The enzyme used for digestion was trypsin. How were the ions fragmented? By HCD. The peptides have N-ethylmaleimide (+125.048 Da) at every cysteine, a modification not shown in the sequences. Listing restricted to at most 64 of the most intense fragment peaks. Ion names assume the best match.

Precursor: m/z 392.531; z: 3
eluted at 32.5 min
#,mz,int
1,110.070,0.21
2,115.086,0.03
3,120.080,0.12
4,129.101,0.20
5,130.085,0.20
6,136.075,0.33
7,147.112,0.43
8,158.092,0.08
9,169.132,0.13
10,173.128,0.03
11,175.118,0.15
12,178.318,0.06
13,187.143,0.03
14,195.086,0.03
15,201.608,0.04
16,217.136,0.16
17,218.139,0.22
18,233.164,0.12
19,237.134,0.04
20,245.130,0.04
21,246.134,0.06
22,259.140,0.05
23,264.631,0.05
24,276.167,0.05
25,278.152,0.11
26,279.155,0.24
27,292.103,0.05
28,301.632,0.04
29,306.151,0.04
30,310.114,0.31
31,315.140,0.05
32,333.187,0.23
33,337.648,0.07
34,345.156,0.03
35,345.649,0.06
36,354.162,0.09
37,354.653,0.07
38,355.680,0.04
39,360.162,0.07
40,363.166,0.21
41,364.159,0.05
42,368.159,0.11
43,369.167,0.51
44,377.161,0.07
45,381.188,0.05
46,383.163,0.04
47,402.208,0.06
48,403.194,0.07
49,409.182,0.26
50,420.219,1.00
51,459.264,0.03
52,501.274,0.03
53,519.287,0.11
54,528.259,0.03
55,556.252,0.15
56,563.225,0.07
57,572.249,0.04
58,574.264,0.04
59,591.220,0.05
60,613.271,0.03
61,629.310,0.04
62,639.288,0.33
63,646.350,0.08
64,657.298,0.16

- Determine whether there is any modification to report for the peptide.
  Modifications to report: none.

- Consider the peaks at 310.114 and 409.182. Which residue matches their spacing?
  A difference of 99.068 is observed; it matches valine (V), residue mass 99.068.

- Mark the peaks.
  175.12 (y1); 276.17 (y2); 333.19 (y3); 420.22 (y4); 519.29 (y5); 310.11 (b3); 409.18 (b4); 556.25 (b5); 657.30 (b6); 158.09 (y1-NH3); 259.14 (y2-NH3); 402.21 (y4-H2O); 403.19 (y4-NH3); 201.61 (y4-H2O++); 501.27 (y5-H2O); 292.10 (b3-H2O); 639.29 (b6-H2O); 381.19 (a4); 528.26 (a5); 195.09 (internal-GH); 237.13 (internal-HV); 110.07 (Imm-H); 120.08 (Imm-F)

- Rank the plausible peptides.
  * DGHVFTVSGTR - 99%

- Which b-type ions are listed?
  b3, b4, b5 and b6.

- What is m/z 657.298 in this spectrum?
  The signal at m/z 657.298 corresponds to b6, namely the first 6 residues (DGHVFT), charge 1+.

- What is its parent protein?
  AAA+ ATPase domain-containing protein (AAT19DRAFT_11767, A0A2S9ZWJ3, Rhodotorula toruloides), residues 332 to 342; it is shared, with other genes numbering 3.

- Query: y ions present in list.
  y1, y2, y3, y4 and y5.